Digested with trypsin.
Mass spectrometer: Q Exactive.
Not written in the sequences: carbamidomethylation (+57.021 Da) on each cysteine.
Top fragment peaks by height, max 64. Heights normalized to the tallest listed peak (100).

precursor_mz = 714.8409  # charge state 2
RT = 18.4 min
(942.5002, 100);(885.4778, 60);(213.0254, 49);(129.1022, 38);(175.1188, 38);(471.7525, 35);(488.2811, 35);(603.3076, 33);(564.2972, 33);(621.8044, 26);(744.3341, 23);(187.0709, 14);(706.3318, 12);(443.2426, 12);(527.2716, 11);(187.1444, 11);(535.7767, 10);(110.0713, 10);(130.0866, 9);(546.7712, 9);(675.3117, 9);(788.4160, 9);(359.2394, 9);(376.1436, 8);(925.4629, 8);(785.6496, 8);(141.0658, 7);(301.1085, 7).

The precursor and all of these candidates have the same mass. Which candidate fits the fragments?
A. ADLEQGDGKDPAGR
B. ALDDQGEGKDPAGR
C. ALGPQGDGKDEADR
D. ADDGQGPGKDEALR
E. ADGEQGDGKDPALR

Answer: D
Matched fragment ions of the b and y series: 3 for A, 1 for B, 1 for C, 12 for D and 4 for E.

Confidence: very high, 99%
Peaks accounted for: y9 = 942.5002 | y8 = 885.4778 | y1 = 175.1188 | y9++ = 471.7525 | y4 = 488.2811 | y5 = 603.3076 | y11++ = 564.2972 | y12++ = 621.8044 | b2 = 187.0709 | y8++ = 443.2426 | y10-NH3++ = 527.2716 | y10++ = 535.7767 | y3 = 359.2394 | y9-NH3 = 925.4629